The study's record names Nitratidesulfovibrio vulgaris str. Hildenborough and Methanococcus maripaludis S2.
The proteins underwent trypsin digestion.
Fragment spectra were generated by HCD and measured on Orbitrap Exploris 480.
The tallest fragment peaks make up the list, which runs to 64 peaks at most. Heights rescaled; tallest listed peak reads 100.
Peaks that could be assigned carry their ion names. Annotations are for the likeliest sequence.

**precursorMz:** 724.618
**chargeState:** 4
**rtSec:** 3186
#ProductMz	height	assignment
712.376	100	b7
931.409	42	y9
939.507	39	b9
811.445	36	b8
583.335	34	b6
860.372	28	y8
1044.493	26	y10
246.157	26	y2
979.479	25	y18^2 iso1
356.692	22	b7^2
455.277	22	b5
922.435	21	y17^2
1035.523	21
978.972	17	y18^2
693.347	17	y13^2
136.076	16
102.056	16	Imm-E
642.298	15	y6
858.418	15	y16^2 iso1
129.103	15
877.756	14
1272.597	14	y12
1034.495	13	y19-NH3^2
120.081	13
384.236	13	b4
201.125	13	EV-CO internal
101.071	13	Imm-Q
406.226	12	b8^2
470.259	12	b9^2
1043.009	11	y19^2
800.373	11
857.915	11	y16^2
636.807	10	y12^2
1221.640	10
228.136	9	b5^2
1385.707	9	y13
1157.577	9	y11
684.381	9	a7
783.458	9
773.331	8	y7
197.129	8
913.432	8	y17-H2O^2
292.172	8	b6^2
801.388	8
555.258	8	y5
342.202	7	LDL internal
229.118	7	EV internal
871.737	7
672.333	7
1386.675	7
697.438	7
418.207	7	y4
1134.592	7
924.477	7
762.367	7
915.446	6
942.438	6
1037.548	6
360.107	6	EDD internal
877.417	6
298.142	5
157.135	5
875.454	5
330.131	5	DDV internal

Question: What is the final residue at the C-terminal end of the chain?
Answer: That is arginine (R).

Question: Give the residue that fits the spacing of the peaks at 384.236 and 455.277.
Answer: The separation is 71.041, consistent with alanine (A) at residue mass 71.037.

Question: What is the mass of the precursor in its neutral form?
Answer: In daltons, 2894.443, from (m/z − 1.00728) × 4.

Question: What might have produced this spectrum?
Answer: RGAVAQEVQIEDDVLDLLASMSHGDAR
Estimated probability: 99%